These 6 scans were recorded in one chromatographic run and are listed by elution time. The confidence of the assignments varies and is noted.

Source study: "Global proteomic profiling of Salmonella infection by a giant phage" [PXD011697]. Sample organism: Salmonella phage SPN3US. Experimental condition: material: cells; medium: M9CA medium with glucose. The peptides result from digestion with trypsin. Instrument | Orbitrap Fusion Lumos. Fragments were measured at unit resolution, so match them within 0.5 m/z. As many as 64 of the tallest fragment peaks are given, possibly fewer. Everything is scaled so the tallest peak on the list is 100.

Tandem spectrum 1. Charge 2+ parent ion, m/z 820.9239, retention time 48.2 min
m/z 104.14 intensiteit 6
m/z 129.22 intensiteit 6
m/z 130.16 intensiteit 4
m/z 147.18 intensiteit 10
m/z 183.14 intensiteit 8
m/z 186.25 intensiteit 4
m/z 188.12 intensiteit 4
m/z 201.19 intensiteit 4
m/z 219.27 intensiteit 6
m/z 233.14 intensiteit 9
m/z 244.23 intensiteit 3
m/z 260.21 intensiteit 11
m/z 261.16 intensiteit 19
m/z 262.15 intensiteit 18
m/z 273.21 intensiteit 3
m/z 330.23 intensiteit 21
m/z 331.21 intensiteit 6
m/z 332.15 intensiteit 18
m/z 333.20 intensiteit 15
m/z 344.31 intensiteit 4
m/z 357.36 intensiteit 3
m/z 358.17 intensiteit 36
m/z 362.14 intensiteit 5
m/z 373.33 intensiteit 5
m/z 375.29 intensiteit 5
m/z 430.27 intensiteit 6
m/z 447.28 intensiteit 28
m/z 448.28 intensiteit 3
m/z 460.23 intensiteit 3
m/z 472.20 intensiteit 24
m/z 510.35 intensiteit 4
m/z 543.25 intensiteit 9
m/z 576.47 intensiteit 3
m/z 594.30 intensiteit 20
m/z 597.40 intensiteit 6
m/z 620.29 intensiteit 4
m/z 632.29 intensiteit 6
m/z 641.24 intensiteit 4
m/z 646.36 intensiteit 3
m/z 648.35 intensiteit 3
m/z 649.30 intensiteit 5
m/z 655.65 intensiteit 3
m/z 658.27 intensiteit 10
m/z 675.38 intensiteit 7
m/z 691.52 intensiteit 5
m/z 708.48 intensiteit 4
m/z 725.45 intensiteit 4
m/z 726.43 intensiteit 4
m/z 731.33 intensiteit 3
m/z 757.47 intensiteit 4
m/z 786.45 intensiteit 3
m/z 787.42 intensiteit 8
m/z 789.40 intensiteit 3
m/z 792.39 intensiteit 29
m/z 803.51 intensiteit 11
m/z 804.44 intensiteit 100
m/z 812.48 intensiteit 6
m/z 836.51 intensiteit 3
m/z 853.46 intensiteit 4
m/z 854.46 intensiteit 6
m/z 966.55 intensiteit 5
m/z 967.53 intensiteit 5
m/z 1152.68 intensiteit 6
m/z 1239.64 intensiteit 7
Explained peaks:
147.18 y1
373.33 y3
510.35 y4
597.40 y5
725.45 y6
853.46 y7
966.55 y8
1152.68 y10
1239.64 y11
331.21 b3
675.38 b7
129.22 y1-H2O
708.48 y6-NH3
836.51 y7-NH3
472.20 b5-NH3
658.27 b7-NH3
260.21 b2 or y2
Peptide: MQAASGQ(deam)LQQSHLLK
Confidence: low, 45%
Not ruled out: MQ(deam)AASGQLQQSHLLK - very low, 25%; MQAASGQLQ(deam)QSHLLK - very low, 15%; MQAASGQLQQ(deam)SHLLK - very low, 10%
The doubt is over which residue is modified.

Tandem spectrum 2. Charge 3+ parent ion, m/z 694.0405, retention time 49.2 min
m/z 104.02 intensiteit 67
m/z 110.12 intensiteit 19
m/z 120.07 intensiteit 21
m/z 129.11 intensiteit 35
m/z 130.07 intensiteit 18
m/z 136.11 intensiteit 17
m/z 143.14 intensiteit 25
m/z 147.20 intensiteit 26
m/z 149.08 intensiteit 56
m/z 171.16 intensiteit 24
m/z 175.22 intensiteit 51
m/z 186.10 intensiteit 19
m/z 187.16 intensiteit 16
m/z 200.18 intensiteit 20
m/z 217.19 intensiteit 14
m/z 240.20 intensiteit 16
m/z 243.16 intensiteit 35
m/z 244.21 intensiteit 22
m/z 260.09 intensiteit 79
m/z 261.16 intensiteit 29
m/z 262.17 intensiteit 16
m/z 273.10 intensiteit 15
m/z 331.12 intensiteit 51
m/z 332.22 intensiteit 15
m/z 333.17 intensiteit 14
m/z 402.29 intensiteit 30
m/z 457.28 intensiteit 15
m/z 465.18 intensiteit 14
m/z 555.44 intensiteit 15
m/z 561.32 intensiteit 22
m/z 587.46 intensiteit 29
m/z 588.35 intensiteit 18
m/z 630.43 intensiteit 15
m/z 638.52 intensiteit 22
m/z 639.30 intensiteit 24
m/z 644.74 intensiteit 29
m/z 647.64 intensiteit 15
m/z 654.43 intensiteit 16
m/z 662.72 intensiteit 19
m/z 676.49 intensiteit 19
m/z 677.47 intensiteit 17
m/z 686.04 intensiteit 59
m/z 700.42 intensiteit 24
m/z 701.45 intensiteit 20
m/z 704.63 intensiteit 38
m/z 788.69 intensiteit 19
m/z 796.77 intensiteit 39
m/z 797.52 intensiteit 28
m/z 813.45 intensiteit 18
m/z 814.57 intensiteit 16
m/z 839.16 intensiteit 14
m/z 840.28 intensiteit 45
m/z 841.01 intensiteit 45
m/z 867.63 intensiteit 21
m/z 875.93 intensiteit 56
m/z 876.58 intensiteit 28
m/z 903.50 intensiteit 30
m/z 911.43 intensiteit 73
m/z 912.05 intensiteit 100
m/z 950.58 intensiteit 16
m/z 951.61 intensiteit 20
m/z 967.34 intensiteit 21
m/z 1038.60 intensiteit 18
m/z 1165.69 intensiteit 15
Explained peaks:
175.22 y1
587.46 y4
700.42 y5
813.45 y6
950.58 y7
1165.69 y9
647.64 y10^2
796.77 y13^2
875.93 y15^2
911.43 y16^2
260.09 b2
331.12 b3
243.16 b2-NH3
402.29 y3 or b4
840.28 y14^2 or b15^2
104.02 immonium M
110.12 immonium H
Peptide: MQAASGQLQQSHLLK(cam)QVR
Confidence: moderate, 75%

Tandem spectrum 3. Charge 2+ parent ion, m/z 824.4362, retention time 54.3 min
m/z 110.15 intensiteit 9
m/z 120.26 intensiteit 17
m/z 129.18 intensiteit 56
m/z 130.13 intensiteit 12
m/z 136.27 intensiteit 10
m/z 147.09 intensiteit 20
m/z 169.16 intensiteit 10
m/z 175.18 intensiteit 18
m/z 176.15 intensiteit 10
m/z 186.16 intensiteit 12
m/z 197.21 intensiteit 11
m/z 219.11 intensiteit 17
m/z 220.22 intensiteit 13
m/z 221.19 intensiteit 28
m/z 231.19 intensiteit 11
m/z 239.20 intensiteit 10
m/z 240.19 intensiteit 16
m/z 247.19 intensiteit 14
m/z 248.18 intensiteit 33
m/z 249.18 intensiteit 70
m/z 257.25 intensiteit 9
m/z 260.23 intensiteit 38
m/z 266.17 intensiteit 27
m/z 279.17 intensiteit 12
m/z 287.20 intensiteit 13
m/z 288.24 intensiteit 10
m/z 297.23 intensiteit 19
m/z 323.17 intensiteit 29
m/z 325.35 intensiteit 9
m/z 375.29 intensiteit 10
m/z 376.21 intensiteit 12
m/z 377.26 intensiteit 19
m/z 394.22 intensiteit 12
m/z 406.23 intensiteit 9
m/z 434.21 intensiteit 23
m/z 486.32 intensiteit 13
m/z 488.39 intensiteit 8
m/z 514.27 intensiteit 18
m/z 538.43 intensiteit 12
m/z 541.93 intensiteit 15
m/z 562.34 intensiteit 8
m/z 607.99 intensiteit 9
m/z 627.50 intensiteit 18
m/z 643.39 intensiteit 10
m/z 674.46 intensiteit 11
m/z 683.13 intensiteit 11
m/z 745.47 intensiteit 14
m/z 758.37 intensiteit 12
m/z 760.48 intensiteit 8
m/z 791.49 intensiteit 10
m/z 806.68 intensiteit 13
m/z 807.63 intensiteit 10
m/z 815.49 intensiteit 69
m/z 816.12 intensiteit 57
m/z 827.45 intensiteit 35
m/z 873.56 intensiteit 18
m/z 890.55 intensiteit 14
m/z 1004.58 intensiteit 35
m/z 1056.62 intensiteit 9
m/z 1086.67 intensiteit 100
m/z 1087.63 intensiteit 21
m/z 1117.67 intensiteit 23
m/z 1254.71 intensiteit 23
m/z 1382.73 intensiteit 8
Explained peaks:
175.18 y1
488.39 y4
674.46 y5
745.47 y6
873.56 y7
1004.58 y8
1117.67 y9
1254.71 y10
1382.73 y11
760.48 y12^2
266.17 b2
394.22 b3
248.18 b2-H2O
249.18 b2-NH3
376.21 b3-H2O
377.26 b3-NH3
514.27 b4-NH3
758.37 b6-NH3
815.49 precursor-H2O^2
110.15 immonium H
Peptide: QHQHLMQAWTIVR
Confidence: high, 90%
Mods: none; Calculated monoisotopic mass: 1646.8464 Da

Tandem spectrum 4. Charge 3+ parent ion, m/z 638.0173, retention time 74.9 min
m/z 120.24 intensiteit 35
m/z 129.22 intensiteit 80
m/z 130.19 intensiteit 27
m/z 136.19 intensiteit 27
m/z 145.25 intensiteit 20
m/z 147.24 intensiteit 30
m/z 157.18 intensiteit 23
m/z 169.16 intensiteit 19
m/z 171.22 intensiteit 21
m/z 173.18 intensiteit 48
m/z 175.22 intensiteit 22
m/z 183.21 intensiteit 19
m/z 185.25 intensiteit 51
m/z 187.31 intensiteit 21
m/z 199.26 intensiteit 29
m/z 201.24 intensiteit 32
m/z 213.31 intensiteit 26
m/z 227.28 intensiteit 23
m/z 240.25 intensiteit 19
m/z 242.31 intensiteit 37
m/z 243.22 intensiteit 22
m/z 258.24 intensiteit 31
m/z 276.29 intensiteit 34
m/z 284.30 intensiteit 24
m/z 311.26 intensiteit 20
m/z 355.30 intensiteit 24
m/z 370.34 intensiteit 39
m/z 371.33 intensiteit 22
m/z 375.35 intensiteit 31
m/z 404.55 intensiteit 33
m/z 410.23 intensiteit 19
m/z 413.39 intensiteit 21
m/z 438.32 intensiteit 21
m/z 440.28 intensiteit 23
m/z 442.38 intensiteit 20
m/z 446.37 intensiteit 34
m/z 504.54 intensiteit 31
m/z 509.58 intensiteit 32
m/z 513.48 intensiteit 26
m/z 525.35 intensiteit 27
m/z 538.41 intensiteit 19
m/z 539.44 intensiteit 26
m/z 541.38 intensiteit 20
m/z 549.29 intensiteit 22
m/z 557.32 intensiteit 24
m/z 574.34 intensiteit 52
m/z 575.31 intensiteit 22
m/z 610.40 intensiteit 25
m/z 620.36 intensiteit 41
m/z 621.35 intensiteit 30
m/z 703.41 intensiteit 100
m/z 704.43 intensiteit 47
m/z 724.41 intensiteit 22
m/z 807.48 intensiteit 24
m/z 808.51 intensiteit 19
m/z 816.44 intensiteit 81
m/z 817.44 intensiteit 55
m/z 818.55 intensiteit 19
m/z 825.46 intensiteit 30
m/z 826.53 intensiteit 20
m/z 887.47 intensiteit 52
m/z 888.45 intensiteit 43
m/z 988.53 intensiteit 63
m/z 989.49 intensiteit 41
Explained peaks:
147.24 y1
276.29 y2
375.35 y3
446.37 y4
574.34 y5
703.41 y6
816.44 y7
887.47 y8
988.53 y9
242.31 b2
370.34 b3
538.41 b5
724.41 b7
825.46 b8
413.39 b8^2
513.48 b10^2
549.29 b11^2
129.22 y1-H2O
557.32 y5-NH3
807.48 b8-H2O
575.31 y5+i
704.43 y6+i
817.44 y7+i
826.53 b8+i
989.49 y9+i
Peptide: LKQPAN(deam)ATVTAIEQAVEK
Confidence: moderate, 65%
Not ruled out: LKQ(deam)PANATVTAIEQAVEK - very low, 30%
The doubt is over which residue is modified.

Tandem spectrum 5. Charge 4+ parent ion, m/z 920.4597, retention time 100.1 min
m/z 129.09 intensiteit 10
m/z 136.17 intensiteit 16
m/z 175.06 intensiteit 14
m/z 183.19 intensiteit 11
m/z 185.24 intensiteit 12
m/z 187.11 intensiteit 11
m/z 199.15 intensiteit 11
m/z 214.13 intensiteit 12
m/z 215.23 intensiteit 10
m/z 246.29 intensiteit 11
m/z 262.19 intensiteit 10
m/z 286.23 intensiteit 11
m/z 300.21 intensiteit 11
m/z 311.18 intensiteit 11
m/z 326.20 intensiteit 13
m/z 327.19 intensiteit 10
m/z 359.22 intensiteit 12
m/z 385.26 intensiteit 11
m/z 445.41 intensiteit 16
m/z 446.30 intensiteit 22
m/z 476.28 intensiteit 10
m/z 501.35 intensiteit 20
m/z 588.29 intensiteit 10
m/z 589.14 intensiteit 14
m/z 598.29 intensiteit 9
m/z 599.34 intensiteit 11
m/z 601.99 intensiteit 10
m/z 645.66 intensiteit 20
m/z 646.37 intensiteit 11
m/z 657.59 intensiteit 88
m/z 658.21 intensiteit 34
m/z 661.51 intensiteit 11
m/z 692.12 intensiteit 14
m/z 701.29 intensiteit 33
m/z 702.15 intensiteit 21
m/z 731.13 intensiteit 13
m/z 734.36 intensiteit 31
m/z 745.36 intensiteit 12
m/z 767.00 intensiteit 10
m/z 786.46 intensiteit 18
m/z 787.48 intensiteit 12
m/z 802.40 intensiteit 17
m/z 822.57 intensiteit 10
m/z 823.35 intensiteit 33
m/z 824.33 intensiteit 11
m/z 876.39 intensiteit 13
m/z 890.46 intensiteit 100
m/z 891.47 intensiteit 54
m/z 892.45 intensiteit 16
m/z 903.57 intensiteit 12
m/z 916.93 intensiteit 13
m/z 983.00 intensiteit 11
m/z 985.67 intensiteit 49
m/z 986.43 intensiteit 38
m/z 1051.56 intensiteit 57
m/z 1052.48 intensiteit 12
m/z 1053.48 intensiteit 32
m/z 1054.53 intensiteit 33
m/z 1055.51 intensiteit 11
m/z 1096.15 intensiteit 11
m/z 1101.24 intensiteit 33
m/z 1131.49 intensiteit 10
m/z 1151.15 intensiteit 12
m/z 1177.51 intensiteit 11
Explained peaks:
175.06 y1
246.29 y2
446.30 y4
646.37 y6
890.46 y8
1053.48 y9
129.09 b2^2
385.26 b3
823.35 b14^2
985.67 b17^2
657.59 b17^3
1051.56 b18^2
701.29 b18^3
1101.24 b19^2
734.36 b19^3
876.39 b23^3
598.29 b5-NH3
136.17 immonium Y
891.47 y8+i
Peptide: (carb)-RGQDDAIMEQHHIAPIDMVVVNLYPFAETVAR
Confidence: low, 50%

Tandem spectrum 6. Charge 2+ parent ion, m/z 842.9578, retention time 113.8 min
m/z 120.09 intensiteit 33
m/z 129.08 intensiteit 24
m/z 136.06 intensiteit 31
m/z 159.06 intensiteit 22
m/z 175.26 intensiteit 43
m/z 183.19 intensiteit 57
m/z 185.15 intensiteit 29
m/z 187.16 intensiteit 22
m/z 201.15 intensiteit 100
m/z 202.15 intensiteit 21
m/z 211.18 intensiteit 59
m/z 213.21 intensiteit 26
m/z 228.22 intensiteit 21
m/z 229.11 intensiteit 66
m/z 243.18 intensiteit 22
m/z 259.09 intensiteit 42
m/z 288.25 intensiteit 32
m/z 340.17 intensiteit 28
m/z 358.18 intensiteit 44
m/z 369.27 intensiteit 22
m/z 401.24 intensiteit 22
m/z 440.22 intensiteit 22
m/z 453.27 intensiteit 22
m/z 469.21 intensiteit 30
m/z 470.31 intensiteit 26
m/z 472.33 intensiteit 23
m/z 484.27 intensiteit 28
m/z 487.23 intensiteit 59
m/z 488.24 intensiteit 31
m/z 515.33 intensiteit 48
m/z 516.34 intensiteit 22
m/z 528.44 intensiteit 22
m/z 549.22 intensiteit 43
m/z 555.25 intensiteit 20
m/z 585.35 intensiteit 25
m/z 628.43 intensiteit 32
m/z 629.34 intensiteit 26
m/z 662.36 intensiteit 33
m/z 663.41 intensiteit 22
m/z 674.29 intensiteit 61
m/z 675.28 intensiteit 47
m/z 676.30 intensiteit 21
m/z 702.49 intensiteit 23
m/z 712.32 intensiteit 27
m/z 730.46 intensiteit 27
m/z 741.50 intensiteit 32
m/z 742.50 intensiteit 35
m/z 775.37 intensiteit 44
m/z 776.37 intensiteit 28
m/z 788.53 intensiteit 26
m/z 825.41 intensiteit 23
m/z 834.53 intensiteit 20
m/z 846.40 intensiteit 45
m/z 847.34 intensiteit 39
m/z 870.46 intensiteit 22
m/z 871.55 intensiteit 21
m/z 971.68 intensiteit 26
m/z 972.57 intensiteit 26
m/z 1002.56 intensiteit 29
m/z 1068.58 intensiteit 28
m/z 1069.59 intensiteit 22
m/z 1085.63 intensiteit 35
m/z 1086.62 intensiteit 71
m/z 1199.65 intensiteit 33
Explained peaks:
175.26 y1
288.25 y2
401.24 y3
515.33 y4
628.43 y5
741.50 y6
870.46 y7
971.68 y8
1085.63 y9
229.11 b2
358.18 b3
487.23 b4
1068.58 y9-NH3
211.18 b2-H2O
340.17 b3-H2O
469.21 b4-H2O
201.15 a2
516.34 y4+i
1069.59 y9-NH3+i
Peptide: (ac)-SVEELNTELLNLLR
Confidence: moderate, 80%